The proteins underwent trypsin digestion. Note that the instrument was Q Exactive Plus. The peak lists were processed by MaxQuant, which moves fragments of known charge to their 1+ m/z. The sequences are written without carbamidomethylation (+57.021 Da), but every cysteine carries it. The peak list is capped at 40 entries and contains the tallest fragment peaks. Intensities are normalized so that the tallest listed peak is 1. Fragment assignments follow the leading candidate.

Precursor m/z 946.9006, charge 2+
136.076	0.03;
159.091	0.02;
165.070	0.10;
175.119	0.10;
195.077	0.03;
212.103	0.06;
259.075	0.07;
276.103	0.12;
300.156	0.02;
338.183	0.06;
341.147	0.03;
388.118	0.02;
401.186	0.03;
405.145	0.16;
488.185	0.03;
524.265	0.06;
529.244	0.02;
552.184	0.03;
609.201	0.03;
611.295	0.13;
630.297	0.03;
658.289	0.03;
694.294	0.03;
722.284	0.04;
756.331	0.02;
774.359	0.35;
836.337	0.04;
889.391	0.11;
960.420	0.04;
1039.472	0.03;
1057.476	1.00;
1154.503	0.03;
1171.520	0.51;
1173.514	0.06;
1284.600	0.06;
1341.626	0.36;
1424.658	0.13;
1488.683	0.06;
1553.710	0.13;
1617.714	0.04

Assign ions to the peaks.
175.119 = y(1), 338.183 = y(2), 524.265 = y(3), 611.295 = y(4), 774.359 = y(5), 889.391 = y(6), 960.420 = y(7), 1057.476 = y(8), 529.244 = y(8)++, 1171.520 = y(9), 1284.600 = y(10), 1341.626 = y(11), 1488.683 = y(12), 1617.714 = y(13), 276.103 = b(2), 405.145 = b(3), 552.184 = b(4), 609.201 = b(5), 722.284 = b(6), 836.337 = b(7), 1039.472 = y(8)-H2O, 1154.503 = y(9)-NH3, 1424.658 = y(12)-CH4SO, 1553.710 = y(13)-CH4SO, 212.103 = b(2)-CH4SO, 259.075 = b(2)-NH3, 341.147 = b(3)-CH4SO, 388.118 = b(3)-NH3, 488.185 = b(4)-CH4SO, 658.289 = b(6)-CH4SO, 694.294 = a(6), 136.076 = imm Y, 159.091 = imm W

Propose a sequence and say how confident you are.
M[Oxidation]QEM[Oxidation]GLNPADYSWYR
Probability correct: 99%